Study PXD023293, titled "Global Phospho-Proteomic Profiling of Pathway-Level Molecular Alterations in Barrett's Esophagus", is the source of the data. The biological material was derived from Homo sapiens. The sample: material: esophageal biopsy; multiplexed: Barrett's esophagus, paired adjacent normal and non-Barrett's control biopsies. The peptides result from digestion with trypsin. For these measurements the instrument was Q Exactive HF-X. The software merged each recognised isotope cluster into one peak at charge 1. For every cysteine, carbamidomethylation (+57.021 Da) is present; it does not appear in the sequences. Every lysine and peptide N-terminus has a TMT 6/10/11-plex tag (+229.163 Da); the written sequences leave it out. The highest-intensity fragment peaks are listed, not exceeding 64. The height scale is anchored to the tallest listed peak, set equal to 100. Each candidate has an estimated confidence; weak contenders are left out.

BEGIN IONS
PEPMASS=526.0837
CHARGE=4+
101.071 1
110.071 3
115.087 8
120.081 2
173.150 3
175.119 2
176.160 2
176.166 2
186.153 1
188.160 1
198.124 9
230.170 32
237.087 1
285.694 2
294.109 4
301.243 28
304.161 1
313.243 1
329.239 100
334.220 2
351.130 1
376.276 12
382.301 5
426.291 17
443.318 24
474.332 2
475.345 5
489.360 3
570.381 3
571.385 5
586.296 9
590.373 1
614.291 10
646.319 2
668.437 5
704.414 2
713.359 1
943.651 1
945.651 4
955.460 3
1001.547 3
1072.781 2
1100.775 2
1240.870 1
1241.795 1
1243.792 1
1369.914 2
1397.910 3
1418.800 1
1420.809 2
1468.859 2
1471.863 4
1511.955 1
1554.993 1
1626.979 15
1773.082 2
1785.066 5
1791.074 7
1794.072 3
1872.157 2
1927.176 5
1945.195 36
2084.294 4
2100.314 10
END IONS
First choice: VKGKPAENDVK
Reliability: 0.99
Mods: only the fixed ones
Chemical formula: C83[13C]16H169N19[15N]4O25
Calculated mass: 2100.3078 Da
Error: -1.0 ppm
Share of listed intensity explained: 48%
Cleavages seen: 6 of 10
Organism: Homo sapiens
Neutral mass: 2100.306 Da
Labelled peaks: 230.170 whole tag; 301.243 a1; 329.239 b1; 376.276 y1; 475.345 y2; 590.373 y3; 704.414 y4; 1001.547 y7; 1072.781 a4; 1100.775 b4; 1369.914 a7; 1397.910 b7; 1511.955 b8; 1626.979 b9; 1773.082 y10